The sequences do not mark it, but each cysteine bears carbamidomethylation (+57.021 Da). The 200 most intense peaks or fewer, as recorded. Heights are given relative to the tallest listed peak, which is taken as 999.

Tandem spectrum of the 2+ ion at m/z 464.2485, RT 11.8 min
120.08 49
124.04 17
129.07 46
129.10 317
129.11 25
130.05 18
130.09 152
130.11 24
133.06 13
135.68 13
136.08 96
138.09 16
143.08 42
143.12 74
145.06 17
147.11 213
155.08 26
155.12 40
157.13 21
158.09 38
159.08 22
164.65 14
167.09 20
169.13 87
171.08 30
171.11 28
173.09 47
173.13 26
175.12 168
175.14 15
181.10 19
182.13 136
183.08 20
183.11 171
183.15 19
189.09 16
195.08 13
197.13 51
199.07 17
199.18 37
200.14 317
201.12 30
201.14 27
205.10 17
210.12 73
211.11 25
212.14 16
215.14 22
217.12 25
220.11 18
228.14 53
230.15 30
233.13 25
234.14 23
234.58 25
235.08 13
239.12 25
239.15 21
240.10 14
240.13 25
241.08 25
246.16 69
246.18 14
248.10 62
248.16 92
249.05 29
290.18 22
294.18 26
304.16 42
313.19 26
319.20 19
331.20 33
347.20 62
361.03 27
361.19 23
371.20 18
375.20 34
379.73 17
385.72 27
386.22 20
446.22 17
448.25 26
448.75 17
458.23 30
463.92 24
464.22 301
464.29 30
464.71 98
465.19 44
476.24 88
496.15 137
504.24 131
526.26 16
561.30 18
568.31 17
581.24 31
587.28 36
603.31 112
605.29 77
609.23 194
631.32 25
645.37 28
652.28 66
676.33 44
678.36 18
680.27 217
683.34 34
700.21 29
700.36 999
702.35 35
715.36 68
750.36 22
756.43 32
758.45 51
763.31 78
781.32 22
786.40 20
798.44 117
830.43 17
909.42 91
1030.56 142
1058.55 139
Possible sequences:
- QVPVEEAR	very high, 99%
Modifications: none | Chemical formula: C39H66N12O14 | Theoretical neutral mass: 926.4821 Da | Error: +0.3 ppm | Intensity explained: 28% | Bonds covered: 6 of 7 | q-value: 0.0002 | Protein match: Ras-related protein Ral-B (RALB, P11234)
Peak assignments: 129.11 (immonium R), 158.09 (y1-NH3), 175.12 (y1), 200.14 (a2), 201.14 (a2 iso1), 210.12 (b2-H2O), 211.11 (b2-NH3), 228.14 (b2), 246.16 (y2), 375.20 (y3), 504.24 (y4), 603.31 (y5), 683.34 (y6-NH3), 700.36 (y6)

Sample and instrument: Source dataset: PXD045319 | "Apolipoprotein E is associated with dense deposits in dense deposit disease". Biological source: Homo sapiens. Sample details: material: laser-microdissected glomeruli (FFPE kidney biopsy). Digestion was done with trypsin.